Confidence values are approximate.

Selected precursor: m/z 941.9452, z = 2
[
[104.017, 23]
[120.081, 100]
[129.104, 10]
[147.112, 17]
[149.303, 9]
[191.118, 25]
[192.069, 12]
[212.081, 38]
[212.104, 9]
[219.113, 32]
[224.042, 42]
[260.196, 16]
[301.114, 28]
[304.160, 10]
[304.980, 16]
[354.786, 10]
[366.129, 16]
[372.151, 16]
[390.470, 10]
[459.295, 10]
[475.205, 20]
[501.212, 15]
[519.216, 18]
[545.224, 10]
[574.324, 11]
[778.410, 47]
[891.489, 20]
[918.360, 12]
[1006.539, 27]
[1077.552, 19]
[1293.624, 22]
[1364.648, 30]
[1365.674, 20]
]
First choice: FADNAADTADIGFDAQLK, probability 99%
Mods: none | Molecular formula: C82H123N21O30 | Calculated monoisotopic mass: 1881.8745 Da | Protein's organism: Bacillus subtilis | Measured neutral mass: 1881.876 Da | Order not shown by the fragments: F1-A2, D3-A5, D7-T8, G12-F13, A15-Q16
Peak annotations: y1 at 147.112 | y2 at 260.196 | y4 at 459.295 | y5 at 574.324 | y7 at 778.410 | y8 at 891.489 | y9 at 1006.539 | y10 at 1077.552 | y12 at 1293.624 | y13 at 1364.648 | b2 at 219.113 | b5 at 519.216 | b5-H2O at 501.212 | a2 at 191.118 | int. ADN at 301.114 | int. ADNA at 372.151 | imm(F) at 120.081

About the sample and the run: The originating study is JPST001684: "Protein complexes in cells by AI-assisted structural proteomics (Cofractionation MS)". The sample was obtained from Bacillus subtilis subsp. subtilis str. 168. Digestion protease: trypsin. Acquisition was done on Q Exactive.